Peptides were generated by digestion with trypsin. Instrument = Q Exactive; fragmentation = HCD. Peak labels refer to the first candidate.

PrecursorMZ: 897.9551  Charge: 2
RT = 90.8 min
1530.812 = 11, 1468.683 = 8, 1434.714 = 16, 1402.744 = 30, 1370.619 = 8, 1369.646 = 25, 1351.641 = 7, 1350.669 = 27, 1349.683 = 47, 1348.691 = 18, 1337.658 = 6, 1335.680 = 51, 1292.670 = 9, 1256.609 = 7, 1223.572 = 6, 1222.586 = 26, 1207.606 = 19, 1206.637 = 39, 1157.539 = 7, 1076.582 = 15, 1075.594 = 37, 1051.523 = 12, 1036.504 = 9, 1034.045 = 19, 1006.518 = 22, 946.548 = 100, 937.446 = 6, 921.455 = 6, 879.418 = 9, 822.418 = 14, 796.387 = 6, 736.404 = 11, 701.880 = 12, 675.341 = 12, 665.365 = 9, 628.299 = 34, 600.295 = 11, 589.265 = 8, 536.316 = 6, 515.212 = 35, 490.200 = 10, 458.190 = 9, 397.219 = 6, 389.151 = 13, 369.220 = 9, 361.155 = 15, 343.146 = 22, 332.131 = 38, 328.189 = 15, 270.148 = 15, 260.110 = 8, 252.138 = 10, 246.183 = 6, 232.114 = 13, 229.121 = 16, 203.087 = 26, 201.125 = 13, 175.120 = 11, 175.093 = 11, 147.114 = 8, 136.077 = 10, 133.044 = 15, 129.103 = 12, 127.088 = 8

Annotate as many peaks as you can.
m/z 175.120: y1+ +R
m/z 536.316: y4+ +YVV
m/z 665.365: y5+ +E
m/z 736.404: y6+ +A
m/z 946.548: y8+ +PL
m/z 1075.594: y9+ +E
m/z 1206.637: y10+ +M
m/z 1335.680: y11+ +E
m/z 1434.714: y12+ +V
m/z 201.125: b2+ +VT
m/z 361.155: b3+ +C[Carbamidomethyl]
m/z 589.265: b5+ +VE
m/z 343.146: b3-H2O+
m/z 389.151: internal C[Carbamidomethyl]VE
m/z 490.200: internal TC[Carbamidomethyl]VE
m/z 133.044: imm. C(cam)
m/z 136.077: imm. Y

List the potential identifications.
VTC[Carbamidomethyl]VEMEPLAEYVVR
Confidence: secure, 99%
Also possible: none close

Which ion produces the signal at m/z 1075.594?
At m/z 1075.594: y9+, corresponding to the last 9 residues (EPLAEYVVR), charge 1+.